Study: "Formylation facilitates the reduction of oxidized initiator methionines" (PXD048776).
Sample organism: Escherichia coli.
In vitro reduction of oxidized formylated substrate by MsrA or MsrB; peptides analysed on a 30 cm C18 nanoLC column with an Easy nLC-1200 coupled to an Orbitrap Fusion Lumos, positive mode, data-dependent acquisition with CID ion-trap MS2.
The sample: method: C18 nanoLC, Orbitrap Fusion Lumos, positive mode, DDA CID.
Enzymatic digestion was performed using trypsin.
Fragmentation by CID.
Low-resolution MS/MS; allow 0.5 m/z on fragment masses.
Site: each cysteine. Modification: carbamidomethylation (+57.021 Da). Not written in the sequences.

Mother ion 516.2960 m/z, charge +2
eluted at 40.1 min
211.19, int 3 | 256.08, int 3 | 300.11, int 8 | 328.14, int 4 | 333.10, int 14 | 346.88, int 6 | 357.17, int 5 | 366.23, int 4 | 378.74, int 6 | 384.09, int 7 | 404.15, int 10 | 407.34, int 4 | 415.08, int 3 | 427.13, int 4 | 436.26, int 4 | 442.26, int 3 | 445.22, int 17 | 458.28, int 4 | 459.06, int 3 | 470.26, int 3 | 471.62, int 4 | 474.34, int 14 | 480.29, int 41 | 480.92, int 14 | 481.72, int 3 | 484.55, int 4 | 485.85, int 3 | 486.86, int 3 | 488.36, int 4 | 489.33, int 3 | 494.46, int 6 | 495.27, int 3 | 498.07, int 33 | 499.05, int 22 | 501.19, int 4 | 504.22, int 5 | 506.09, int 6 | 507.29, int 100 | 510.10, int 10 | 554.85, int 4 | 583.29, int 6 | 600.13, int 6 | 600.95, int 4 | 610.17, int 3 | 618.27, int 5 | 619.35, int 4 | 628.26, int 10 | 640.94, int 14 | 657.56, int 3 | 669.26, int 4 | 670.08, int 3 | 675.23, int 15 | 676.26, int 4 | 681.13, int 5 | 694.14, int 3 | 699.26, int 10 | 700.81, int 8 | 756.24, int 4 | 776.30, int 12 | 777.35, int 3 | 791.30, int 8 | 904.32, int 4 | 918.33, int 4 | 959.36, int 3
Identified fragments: 333.10 (y_3 +GTR) | 404.15 (y_4 +A) | 618.27 (y_6 +TL) | 675.23 (y_7 +G) | 776.30 (y_8 +T) | 445.22 (y_9++ +L) | 480.92 (y_10++ +A) | 256.08 (b_3 +AAL) | 357.17 (b_4 +T) | 628.26 (b_7 +GTL) | 699.26 (b_8 +A) | 756.24 (b_9 +G) | 610.17 (b_7-H2O) | 507.29 (precursor-H2O++) | 676.26 (y_7 M+1) | 777.35 (y_8 M+1)
Top candidate: AALTGTLAGTR, 0.99
Monoisotopic mass: 1030.5771 Da
Matched intensity: 42%
Bond coverage: 8 of 10
Organism: Escherichia coli
Observed mass: 1030.577 Da
Specificity: one end was not made by the enzyme
Residues whose order the peaks leave open: T6-L7, T10-R11